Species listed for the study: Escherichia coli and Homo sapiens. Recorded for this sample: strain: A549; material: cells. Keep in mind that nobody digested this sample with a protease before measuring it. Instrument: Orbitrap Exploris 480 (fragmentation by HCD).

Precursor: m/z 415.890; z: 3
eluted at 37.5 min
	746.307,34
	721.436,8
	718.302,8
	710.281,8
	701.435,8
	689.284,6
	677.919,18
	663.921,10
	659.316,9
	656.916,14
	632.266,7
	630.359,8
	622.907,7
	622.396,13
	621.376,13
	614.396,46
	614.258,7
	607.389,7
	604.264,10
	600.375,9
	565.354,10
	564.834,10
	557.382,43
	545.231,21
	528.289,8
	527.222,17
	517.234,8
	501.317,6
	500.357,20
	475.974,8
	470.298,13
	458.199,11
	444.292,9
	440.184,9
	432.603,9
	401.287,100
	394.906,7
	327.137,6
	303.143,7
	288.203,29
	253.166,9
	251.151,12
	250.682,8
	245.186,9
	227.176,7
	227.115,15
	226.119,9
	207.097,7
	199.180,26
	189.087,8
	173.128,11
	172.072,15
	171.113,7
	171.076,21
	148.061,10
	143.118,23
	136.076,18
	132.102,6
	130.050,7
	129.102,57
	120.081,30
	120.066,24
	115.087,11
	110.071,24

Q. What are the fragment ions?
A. 401.287 y3, 614.396 y6, 557.382 y5, 746.307 b8, 288.203 y2, 545.231 b5, 500.357 y4, 527.222 b5-H2O, 458.199 b4, 440.184 b4-H2O, 701.435 y7, 517.234 a5, 250.682 y4++, 632.266 b6, 614.258 b6-H2O, 132.102 y1, 689.284 b7

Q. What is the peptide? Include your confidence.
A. ERDGSSGGVIRL
Probability: 0.99
Other candidates: none found

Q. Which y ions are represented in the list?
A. y1, y2, y3, y4, y5, y6 and y7.